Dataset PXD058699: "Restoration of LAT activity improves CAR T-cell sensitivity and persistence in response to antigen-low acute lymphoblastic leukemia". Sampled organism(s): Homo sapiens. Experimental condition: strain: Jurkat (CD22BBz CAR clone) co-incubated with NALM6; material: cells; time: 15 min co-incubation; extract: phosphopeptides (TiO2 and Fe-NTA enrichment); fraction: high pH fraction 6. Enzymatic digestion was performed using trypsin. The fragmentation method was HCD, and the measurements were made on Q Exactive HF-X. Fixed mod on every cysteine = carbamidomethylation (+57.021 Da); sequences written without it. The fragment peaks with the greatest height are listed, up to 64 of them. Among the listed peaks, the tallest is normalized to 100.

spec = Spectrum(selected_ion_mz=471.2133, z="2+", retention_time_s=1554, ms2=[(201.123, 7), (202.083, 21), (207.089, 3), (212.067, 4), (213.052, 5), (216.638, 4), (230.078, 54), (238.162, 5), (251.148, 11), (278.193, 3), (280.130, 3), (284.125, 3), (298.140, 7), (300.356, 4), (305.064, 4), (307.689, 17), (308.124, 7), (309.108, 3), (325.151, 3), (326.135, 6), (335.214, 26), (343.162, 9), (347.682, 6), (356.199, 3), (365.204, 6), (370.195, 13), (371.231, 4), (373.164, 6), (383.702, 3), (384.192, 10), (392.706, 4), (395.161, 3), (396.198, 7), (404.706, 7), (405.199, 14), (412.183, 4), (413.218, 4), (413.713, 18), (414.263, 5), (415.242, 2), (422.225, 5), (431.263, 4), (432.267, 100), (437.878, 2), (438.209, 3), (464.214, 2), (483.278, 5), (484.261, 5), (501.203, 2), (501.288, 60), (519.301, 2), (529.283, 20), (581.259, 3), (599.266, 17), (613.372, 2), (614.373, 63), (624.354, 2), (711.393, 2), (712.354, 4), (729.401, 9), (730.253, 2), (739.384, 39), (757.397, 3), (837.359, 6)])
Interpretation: NDIS[Phospho]PPGR[Label:13C(6)]
Match probability: 99%
Runners-up: nothing close
Formula: C29[13C]6H59N12O16P | Precursor mass error: +1.0 ppm | Share of listed intensity explained: 63% | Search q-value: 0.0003 | Neutral mass: 940.412 Da | Order not shown by the fragments: N1-D2, G7-R8
Fragment ions: y(2) = 238.16, y(3) = 335.21, y(4) = 432.27, y(4)(2+) = 216.64, y(5) = 599.27, y(6) = 712.35, b(2) = 230.08, b(3) = 343.16, y(4)-NH3 = 415.24, y(5)-H3PO4 = 501.29, y(5)-H2O = 581.26, y(5)-H3PO4(2+) = 251.15, y(6)-H3PO4 = 614.37, y(6)-H3PO4(2+) = 307.69, y(7)-H3PO4 = 729.40, y(7)-H3PO4(2+) = 365.20, b(2)-H2O = 212.07, b(2)-NH3 = 213.05, b(3)-H2O = 325.15, b(3)-NH3 = 326.14, b(4)-H3PO4 = 412.18, a(2) = 202.08, parent-H3PO4(2+) = 422.23